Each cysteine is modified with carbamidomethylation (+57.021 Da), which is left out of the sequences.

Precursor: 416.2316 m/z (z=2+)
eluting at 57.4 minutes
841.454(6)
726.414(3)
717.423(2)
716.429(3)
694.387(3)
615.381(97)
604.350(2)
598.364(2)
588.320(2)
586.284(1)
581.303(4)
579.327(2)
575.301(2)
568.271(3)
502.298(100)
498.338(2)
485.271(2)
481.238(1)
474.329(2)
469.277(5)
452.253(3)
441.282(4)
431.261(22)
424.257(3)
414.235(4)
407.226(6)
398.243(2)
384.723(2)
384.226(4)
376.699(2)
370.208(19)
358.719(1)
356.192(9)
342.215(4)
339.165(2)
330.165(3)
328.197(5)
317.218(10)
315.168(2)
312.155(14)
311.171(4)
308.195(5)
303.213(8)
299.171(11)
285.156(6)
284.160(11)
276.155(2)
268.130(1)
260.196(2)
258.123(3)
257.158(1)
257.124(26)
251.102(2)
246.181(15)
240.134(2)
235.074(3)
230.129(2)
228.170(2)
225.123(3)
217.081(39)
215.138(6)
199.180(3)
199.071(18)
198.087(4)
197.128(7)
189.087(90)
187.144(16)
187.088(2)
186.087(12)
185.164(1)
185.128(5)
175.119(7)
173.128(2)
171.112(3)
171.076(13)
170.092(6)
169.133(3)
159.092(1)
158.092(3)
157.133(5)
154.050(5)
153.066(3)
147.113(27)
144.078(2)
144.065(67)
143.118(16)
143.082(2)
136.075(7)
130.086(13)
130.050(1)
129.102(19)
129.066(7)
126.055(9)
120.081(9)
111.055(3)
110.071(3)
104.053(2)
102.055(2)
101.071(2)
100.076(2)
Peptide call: DTLANAVK
Assignment confidence: 99%
Modifications: none
Monoisotopic mass: 830.4498 Da
Precursor error: -1.4 ppm
Explained intensity: 69%
Bond coverage: 7 of 7
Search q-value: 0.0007
Source protein: Chaperonin GroEL (groL, A0A414L7M1)
Specificity: one end was not made by the enzyme
Stretches of unproven order: none
Fragment ions: y1-H2O = 129.102, y1-NH3 = 130.086, int(AV-CO) = 143.118, y1 = 147.113, int(LA-CO) = 157.133, int(AN-CO) = 158.092, int(AV) = 171.112, int(LA) = 185.128, int(AN) = 186.087, int(AN) isotope = 187.088, int(TL-CO) = 187.144, a2 = 189.087, int(TL-H2O) = 197.128, b2-H2O = 199.071, int(TL) = 215.138, b2 = 217.081, y2-H2O = 228.170, y2 = 246.181, int(ANA) = 257.124, int(NAV) = 285.156, int(LAN) = 299.171, y6 2+ = 308.195, b3-H2O = 312.155, y3 = 317.218, b3 = 330.165, int(ANAV) = 356.192, y7 2+ = 358.719, int(LANA) = 370.208, precursor-H2O 2+ = 407.226, y4-NH3 = 414.235, y4 = 431.261, y5-NH3 = 485.271, y5 = 502.298, b6-H2O = 568.271, b6 = 586.284, y6 = 615.381, y7 = 716.429

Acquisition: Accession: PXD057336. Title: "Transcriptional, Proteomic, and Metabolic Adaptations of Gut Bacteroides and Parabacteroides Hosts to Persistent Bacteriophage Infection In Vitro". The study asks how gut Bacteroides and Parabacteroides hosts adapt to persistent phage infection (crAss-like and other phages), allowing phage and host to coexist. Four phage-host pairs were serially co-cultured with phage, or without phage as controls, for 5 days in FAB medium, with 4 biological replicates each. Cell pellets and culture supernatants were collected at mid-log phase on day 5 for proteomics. Protein cleavage by trypsin. The instrument was Orbitrap Exploris 480, and the fragmentation method was HCD.